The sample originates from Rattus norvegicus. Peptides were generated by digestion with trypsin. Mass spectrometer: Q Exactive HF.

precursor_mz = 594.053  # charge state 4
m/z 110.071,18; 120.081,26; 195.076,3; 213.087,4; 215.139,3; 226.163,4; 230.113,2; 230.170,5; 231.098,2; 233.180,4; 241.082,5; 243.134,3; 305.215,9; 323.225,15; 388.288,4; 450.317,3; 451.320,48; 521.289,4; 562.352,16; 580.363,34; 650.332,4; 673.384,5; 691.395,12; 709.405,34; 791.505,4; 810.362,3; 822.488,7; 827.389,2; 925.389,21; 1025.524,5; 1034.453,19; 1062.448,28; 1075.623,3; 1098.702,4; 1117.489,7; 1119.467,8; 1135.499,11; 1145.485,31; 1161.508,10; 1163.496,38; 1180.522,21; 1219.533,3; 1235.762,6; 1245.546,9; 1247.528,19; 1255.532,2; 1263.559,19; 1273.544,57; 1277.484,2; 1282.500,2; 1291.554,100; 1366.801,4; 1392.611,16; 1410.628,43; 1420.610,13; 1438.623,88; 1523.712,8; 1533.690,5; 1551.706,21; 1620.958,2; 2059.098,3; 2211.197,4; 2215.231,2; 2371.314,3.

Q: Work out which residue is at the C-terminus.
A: Lysine (K)

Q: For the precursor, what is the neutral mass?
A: The m/z less the proton mass (1.00728), all multiplied by 4, is 2372.183 Da.

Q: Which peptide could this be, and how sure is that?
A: [TMTpro]-SEEC[Carbamidomethyl]DHTQFLIEEK[TMTpro]
Probability correct: 0.99
Runners-up: n/a

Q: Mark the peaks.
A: {"immonium H": 110.071, "immonium F": 120.081, "internal-IE-CO": 215.139, "y1²⁺": 226.163, "internal-TQ": 230.113, "internal-IE": 243.134, "cleaved tag": 305.215, "y1": 451.320, "b2": 521.289, "y2-H2O": 562.352, "y2": 580.363, "b3": 650.332, "y3-H2O": 691.395, "y3": 709.405, "b4": 810.362, "y4": 822.488, "b5": 925.389, "a6": 1034.453, "b6": 1062.448, "a7": 1135.499, "b7-H2O": 1145.485, "b7": 1163.496, "a8": 1263.559, "b8-H2O": 1273.544, "b8": 1291.554, "a9": 1410.628, "b9-H2O": 1420.610, "b9": 1438.623, "a10": 1523.712, "b10-H2O": 1533.690, "b10": 1551.706}

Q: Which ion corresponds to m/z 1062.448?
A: What appears at m/z 1062.448 is b6, namely the first 6 residues (SEECDH), charge 1+.

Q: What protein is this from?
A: Guanylate cyclase soluble subunit beta-1 (Gucy1b1, P20595), residues 171 to 184.

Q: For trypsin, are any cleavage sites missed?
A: There are none.